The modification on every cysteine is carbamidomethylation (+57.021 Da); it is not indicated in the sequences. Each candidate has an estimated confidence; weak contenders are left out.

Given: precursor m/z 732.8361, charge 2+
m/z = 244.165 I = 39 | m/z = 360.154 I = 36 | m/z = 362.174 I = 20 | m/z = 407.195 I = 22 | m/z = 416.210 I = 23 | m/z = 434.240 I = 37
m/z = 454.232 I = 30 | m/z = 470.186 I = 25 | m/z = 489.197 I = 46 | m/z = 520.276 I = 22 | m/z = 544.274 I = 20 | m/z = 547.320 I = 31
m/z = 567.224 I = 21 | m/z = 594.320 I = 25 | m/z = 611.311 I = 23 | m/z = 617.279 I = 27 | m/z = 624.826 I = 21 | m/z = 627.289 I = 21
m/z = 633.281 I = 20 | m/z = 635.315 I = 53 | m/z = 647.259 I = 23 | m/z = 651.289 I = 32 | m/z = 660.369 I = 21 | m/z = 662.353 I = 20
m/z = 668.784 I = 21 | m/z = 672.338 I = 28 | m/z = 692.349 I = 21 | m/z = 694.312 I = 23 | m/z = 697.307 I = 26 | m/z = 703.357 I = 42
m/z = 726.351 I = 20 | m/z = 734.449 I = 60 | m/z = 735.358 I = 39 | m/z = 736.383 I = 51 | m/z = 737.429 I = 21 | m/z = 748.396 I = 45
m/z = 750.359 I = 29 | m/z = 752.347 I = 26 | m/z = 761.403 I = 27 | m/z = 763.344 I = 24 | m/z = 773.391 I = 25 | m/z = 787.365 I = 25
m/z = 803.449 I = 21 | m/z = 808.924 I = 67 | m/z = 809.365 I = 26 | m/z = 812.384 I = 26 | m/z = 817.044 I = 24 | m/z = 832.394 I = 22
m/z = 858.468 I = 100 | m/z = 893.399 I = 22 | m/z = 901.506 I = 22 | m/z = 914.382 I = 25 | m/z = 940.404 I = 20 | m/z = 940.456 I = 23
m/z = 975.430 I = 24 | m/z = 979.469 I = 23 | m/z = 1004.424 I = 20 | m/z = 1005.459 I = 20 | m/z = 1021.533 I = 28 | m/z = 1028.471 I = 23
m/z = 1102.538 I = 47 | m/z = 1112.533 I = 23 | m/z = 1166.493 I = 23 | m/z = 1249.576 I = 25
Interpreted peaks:
- 434.240: y3 +WTK
- 547.320: y4 +L
- 662.353: y5 +D
- 858.468: y7 +PV
- 1102.538: y9 +DE
- 1249.576: y10 +M(+15.99)
Candidate: NTM(+15.99)DEPVDLWTK (0.90)
Chemical formula: C63H97N15O23S; Calculated mass: 1463.6602 Da; Backbone bonds with an ion: 6 of 11; Observed mass: 1463.658 Da

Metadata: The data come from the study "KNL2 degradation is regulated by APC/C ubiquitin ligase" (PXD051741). Origin (species): Arabidopsis thaliana. Digestion of the proteins employed trypsin. Instrument: maXis.